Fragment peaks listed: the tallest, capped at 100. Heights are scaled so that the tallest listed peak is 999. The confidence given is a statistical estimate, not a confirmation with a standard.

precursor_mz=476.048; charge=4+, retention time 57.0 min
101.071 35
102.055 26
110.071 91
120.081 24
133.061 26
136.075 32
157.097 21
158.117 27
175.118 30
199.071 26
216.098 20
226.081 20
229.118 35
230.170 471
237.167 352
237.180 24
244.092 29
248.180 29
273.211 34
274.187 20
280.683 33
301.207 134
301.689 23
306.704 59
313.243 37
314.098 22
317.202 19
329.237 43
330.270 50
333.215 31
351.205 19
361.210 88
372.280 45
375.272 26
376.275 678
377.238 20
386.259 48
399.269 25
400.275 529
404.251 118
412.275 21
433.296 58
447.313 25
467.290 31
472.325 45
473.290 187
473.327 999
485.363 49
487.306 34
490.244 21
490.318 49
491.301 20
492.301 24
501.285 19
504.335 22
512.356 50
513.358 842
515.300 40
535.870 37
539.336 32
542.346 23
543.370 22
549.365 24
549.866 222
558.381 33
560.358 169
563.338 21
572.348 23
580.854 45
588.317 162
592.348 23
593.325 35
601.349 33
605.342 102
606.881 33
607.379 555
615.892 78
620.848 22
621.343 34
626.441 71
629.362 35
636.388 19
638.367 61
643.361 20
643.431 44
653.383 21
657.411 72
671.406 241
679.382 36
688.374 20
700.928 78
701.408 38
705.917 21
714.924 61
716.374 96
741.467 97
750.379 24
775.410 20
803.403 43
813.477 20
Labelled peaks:
- 101.071: immonium Q
- 216.098: int(QS)
- 229.118: int(ID)
- 230.170: tag ion
- 237.167: y(2)(2+)
- 244.092: int(DQ)
- 273.211: a(1)
- 280.683: y(3)(2+)
- 301.207: b(1)
- 372.280: a(2)
- 376.275: y(1)
- 400.275: b(2)
- 473.290: int(DK(+229.16))
- 473.327: y(2)
- 485.363: a(3)
- 513.358: b(3)
- 542.346: y(3)-H2O
- 549.866: b(6)(2+)
- 560.358: y(3)
- 580.854: y(6)(2+)
- 588.317: int(DK(+229.16)D)
- 601.349: int(K(+229.16)DQ)
- 607.379: b(7)(2+)
- 626.441: b(4)
- 629.362: y(7)-H2O(2+)
- 638.367: y(7)(2+)
- 671.406: b(8)(2+)
- 705.917: b(9)-H2O(2+)
- 714.924: b(9)(2+)
- 716.374: int(DK(+229.16)DQ)
- 741.467: b(5)
Assignment: (+229.16)-AVLIDK(+229.16)DQSPK(+229.16)
Certainty: confident
Formula: C77[13C]12H152N17[15N]3O24; Calculated monoisotopic mass: 1900.1602 Da; Neutral mass: 1900.163 Da

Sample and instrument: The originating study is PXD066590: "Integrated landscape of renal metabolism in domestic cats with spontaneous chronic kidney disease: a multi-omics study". Organism of origin: Felis catus. Sample conditions: material: kidney cortex. The digestion used trypsin. The mass spectrometer used for acquisition was Orbitrap Fusion Lumos.